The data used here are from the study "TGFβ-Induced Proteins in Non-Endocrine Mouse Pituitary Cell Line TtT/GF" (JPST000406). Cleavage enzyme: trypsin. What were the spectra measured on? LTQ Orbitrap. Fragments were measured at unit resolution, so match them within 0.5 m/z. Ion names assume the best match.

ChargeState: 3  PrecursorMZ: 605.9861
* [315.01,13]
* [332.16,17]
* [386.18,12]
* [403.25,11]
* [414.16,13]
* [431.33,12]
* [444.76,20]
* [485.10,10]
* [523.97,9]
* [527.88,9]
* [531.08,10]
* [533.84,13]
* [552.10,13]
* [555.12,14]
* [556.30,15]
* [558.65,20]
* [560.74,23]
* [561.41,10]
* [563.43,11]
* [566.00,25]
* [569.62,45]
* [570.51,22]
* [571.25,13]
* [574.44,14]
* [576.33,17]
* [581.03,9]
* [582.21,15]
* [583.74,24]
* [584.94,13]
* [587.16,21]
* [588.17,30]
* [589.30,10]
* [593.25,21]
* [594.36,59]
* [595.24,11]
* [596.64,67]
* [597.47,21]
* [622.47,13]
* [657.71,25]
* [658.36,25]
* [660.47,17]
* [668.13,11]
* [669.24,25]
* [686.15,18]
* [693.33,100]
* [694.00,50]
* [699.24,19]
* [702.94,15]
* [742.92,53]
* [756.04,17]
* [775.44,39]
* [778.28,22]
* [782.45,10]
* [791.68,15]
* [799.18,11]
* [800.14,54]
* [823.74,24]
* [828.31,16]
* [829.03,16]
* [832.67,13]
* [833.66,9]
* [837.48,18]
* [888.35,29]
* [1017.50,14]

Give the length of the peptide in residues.
It has 16 residues.

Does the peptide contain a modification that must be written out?
Yes, report carbamidomethylation on C1 and a heavy SILAC label on K16.

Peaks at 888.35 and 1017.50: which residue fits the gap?
A difference of 129.15 is observed; it matches glutamate (E), residue mass 129.04.

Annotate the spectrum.
y5+ = 660.47, y6+ +D = 775.44, y7+ +L = 888.35, y8+ +E = 1017.50, y9++ +L = 566.00, y10++ +I = 622.47, y12++ +AA = 693.33, y13++ +V = 742.92, y14++ +N = 800.14, b3+ +C(cam)GN = 332.16, b15++ = 832.67, b4-NH3+ = 414.16, y11++ or a7+ = 658.36

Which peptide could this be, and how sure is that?
C(cam)GNVAAILELDEHLQK(+6) [near certain, 99%]